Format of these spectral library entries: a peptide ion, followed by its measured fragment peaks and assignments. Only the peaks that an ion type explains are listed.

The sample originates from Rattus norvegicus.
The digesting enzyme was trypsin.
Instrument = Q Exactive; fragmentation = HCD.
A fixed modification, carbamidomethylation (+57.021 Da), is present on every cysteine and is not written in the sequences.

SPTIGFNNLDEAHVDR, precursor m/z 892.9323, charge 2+
157.097, 171 [a(2)] | 175.119, 217 [y(1)] | 181.098, 38 [int. PT-H2O] |
185.092, 157 [b(2)] | 199.108, 71 [int. PT] | 268.129, 392 [b(3)-H2O] |
286.140, 332 [b(3)] | 290.145, 129 [y(2)] | 371.229, 110 [a(4)] |
381.211, 139 [b(4)-H2O] | 389.214, 79 [y(3)] | 399.224, 49 [b(4)] |
428.251, 99 [a(5)] | 438.234, 72 [b(5)-H2O] | 456.245, 83 [b(5)] |
526.275, 144 [y(4)] | 585.309, 38 [b(6)-H2O] | 597.312, 162 [y(5)] |
726.350, 238 [y(6)] | 823.364, 34 [y(7)-H2O] | 841.381, 197 [y(7)] |
884.425, 33 [parent-NH3 2+] | 954.467, 166 [y(8)] | 1068.506, 181 [y(9)] |
1165.516, 34 [y(10)-NH3] | 1182.546, 367 [y(10)] | 1329.614, 218 [y(11)] |
1369.605, 98 [y(12)-NH3] | 1386.637, 1000 [y(12)] | 1499.728, 146 [y(13)] |
1600.753, 116 [y(14)]
Conf.: almost certain, 99%

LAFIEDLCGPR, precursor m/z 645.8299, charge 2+
157.134, 394 [a(2)] | 158.093, 152 [y(1)-NH3] | 175.119, 541 [y(1)] |
185.129, 391 [b(2)] | 329.192, 126 [y(3)] | 332.198, 263 [b(3)] |
602.308, 267 [y(5)] | 717.330, 364 [y(6)] | 846.375, 1000 [y(7)] |
959.462, 448 [y(8)] | 1106.536, 317 [y(9)] | 1177.576, 169 [y(10)]
Conf.: almost certain, 99%

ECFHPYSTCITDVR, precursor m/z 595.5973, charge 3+
158.092, 76 [y(1)-NH3] | 175.119, 378 [y(1)] | 187.143, 92 [int. IT-CO] |
195.113, 50 [y(3) 2+] | 197.128, 86 [int. IT-H2O] | 215.139, 64 [int. IT] |
233.128, 80 [int. PY-CO] | 235.119, 57 [int. HP] | 261.125, 68 [int. PY] |
262.084, 63 [a(2)] | 272.070, 116 [b(2)-H2O] | 274.187, 1000 [y(2)] |
285.135, 119 [int. FH] | 389.211, 73 [y(3)] | 490.263, 385 [y(4)] |
556.198, 128 [b(4)-H2O] | 574.205, 87 [b(4)] | 603.346, 293 [y(5)] |
763.370, 185 [y(6)] | 816.307, 131 [b(6)-H2O] | 903.341, 58 [b(7)-H2O] |
1211.555, 69 [y(10)]
Conf.: almost certain, 99%

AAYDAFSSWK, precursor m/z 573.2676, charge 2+
143.082, 696 [b(2)] | 147.113, 1000 [y(1)] | 159.092, 173 [W immonium] |
333.191, 342 [y(2)] | 350.133, 176 [int. AYD] | 420.226, 252 [y(3)] |
489.242, 163 [y(4)-H2O] | 507.253, 389 [y(4)] | 654.325, 349 [y(5)] |
725.359, 698 [y(6)] | 840.386, 842 [y(7)] | 1003.452, 619 [y(8)]
Conf.: almost certain, 99%

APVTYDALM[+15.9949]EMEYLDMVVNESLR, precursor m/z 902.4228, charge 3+
175.118, 281 [y(1)] | 300.156, 307 [int. DAL] | 375.234, 608 [y(3)] |
400.219, 429 [y(7)-NH3 2+] | 504.277, 152 [y(4)] | 618.321, 719 [y(5)] |
647.304, 145 [b(6)] | 717.387, 1000 [y(6)] | 816.455, 518 [y(7)] |
831.420, 235 [b(8)] | 947.498, 267 [y(8)] | 978.454, 132 [b(9)] |
1062.521, 668 [y(9)] | 1107.494, 260 [b(10)] | 1175.605, 291 [y(10)] |
1338.667, 164 [y(11)] | 1367.589, 338 [b(12)]
Conf.: highly likely, 85%
Competing matches: APVTYDALMEM[+15.9949]EYLDMVVNESLR (less likely, 10%)